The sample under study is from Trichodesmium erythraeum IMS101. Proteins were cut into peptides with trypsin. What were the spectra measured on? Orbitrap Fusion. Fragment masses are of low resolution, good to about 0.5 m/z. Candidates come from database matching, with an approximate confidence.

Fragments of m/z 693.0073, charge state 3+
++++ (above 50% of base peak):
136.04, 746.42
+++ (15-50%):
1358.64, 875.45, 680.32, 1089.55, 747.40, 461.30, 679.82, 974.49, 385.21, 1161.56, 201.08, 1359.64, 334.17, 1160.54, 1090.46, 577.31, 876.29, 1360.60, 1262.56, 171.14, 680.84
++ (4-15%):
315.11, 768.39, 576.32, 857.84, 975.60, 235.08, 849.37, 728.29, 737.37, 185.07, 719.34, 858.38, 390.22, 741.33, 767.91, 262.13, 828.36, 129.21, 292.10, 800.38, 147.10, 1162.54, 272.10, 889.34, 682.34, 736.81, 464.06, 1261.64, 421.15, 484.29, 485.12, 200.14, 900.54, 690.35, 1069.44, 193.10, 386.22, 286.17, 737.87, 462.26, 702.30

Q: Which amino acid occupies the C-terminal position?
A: Residue: lysine (K).

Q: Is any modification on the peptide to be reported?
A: The answer is no.

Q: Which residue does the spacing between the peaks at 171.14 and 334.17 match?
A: The match is tyrosine (Y): gap 163.03, residue mass 163.06.

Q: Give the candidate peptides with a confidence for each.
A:
- LGYAEANPTADVEGLDAKDK (very high, 99%)

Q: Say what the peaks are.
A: 136.04 = Imm-Y, 746.42 = y7, 1358.64 = y13, 875.45 = y8, 680.32 = y13^2, 1089.55 = y10, 461.30 = y4, 974.49 = y9, 1359.64 = y13 iso1, 334.17 = b3, 1160.54 = y11, 1090.46 = y10 iso1, 577.31 = a6, 876.29 = y8 iso1, 171.14 = b2, 576.32 = y5, 975.60 = y9 iso1, 719.34 = b7, 858.38 = y8-NH3, 390.22 = y3, 262.13 = y2, 147.10 = y1, 736.81 = y14^2, 1261.64 = y12, 462.26 = y4 iso1, 702.30 = b7-NH3